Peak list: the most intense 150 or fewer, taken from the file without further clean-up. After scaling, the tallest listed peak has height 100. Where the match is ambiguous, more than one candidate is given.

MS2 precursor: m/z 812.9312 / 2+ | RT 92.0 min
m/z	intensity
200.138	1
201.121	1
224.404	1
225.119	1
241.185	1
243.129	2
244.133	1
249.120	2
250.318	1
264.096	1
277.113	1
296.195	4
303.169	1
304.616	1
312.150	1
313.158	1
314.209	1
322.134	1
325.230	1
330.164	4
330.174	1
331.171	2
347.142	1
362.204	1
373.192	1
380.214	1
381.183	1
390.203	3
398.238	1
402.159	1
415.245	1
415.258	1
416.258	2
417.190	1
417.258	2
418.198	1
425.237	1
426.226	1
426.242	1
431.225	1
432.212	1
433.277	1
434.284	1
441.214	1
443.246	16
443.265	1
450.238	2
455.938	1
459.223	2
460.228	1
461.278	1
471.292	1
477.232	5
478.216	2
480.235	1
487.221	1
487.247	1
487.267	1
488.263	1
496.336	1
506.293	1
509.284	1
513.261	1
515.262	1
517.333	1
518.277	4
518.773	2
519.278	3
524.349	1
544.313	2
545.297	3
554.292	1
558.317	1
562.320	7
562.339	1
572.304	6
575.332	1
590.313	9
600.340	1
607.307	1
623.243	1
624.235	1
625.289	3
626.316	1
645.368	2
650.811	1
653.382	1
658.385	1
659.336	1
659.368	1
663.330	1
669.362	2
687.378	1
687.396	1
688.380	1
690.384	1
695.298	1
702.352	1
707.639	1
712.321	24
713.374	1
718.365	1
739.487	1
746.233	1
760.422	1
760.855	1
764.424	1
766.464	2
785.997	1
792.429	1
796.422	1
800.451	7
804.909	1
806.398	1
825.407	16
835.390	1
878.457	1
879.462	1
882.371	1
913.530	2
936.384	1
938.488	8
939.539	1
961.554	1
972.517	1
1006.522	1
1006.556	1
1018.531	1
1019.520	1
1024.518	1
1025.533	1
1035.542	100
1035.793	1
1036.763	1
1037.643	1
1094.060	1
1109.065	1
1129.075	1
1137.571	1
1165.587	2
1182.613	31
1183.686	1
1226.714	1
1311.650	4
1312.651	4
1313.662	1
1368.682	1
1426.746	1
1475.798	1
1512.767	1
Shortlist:
#1 LSLEFPIISFSSER	99%
Modified residues: none | Elemental formula: C75H117N17O23 | Matched intensity: 70% | Bonds covered: 9 of 13 | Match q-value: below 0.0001
Ions assigned: {"201.121": "b2", "296.195": "b3-H2O", "314.209": "b3", "330.164": "int(SLE)", "331.171": "int(SLE) 13C", "390.203": "int(LEF)", "425.237": "b4-H2O", "443.246": "b4", "471.292": "int(FPII)", "477.232": "int(SLEF)", "478.216": "y4", "518.277": "y9^2+", "562.320": "a5", "572.304": "b5-H2O", "590.313": "b5", "625.289": "y5", "659.368": "a6", "669.362": "b6-H2O", "687.378": "b6", "688.380": "b6 13C", "695.298": "y6-NH3", "712.321": "y6", "800.451": "b7", "825.407": "y7", "913.530": "b8", "938.488": "y8", "1018.531": "y9-NH3", "1035.542": "y9", "1165.587": "y10-NH3", "1182.613": "y10", "1311.650": "y11", "1312.651": "y11 13C", "1313.662": "y11 13C2"}

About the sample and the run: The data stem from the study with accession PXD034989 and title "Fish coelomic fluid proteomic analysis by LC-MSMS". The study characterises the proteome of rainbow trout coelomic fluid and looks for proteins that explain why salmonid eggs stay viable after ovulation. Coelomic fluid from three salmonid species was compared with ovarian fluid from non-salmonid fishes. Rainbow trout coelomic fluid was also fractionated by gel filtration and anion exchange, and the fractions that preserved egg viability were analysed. The proteins had been digested by trypsin. Mass spectrometer used: timsTOF Pro.